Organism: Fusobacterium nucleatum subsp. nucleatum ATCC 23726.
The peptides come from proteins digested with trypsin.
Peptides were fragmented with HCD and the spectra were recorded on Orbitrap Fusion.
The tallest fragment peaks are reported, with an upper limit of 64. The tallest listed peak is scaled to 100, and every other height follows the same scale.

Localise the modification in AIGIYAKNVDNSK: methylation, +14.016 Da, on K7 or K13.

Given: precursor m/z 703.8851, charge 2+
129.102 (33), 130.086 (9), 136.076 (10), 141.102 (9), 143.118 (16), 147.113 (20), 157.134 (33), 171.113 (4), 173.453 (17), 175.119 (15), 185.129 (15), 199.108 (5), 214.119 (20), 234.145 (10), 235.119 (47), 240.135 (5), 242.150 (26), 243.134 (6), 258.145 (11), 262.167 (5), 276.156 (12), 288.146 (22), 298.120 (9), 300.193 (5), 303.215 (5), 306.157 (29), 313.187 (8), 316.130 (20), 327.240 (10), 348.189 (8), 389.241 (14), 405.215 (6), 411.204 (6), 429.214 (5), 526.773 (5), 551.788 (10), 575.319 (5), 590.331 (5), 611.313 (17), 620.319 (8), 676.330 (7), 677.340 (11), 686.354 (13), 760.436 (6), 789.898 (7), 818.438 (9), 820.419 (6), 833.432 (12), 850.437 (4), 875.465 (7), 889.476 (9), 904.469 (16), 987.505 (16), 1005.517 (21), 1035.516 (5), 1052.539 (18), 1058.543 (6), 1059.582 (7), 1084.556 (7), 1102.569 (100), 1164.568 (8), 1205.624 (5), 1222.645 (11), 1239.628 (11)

The site that agrees with y1 at 147.113, y2 at 234.145 and y3 at 348.189 is K7 and not K13. The peptide is AIGIYAK(me)NVDNSK; the site is K7.

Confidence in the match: 0.90
What each peak is:
129.10 → y1-H2O
157.13 → a2
242.15 → b3
147.11 → y1
1052.54 → y9
185.13 → b2
1222.65 → y11
234.15 → y2
136.08 → Y immonium
818.44 → y7
889.48 → y8
130.09 → y1-NH3
348.19 → y3
1059.58 → b10
676.33 → y6
405.22 → internal GIYA
526.77 → y9++
1035.52 → y9-NH3
1205.62 → y11-NH3